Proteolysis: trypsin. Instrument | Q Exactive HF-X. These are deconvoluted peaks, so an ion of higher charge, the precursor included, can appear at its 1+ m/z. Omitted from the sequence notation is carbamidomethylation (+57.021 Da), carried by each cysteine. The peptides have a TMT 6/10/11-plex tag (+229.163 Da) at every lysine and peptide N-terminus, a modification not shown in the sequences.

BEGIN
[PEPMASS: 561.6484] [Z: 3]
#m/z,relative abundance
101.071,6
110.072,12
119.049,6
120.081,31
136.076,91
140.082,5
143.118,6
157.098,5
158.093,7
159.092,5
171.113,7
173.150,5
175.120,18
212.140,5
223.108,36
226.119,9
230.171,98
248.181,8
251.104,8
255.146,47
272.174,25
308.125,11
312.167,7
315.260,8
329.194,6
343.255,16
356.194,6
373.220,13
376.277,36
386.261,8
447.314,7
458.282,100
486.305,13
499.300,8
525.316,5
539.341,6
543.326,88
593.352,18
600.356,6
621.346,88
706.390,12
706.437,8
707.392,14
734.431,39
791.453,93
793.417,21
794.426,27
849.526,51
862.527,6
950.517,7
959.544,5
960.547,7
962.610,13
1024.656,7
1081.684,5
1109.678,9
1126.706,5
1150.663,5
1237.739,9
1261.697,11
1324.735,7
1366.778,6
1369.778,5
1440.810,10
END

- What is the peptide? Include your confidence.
  LDYLGVSYGLTPR
Certainty: near certain
Not ruled out: none close

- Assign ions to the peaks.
  b2 = 458.282 | whole tag = 230.171 | b5 = 791.453 | imm. Y = 136.076 | b3 = 621.346 | y5 = 543.326 | y2-NH3 = 255.146 | b4 = 734.431 | SY-CO internal = 223.108 | y2 = 272.174 | y7 = 793.417 | y1 = 175.120 | a3 = 593.352 | b1 = 343.255 | y4 = 486.305 | y3 = 373.220 | y6 = 706.390 | SYG internal = 308.125 | SY internal = 251.104 | a1 = 315.260 | a4 = 706.437 | y1-NH3 = 158.093 | LG internal = 171.113 | LG-CO internal = 143.118 | y3-NH3 = 356.194 | GV internal = 157.098 | y5-H2O = 525.316 | b7-H2O = 959.544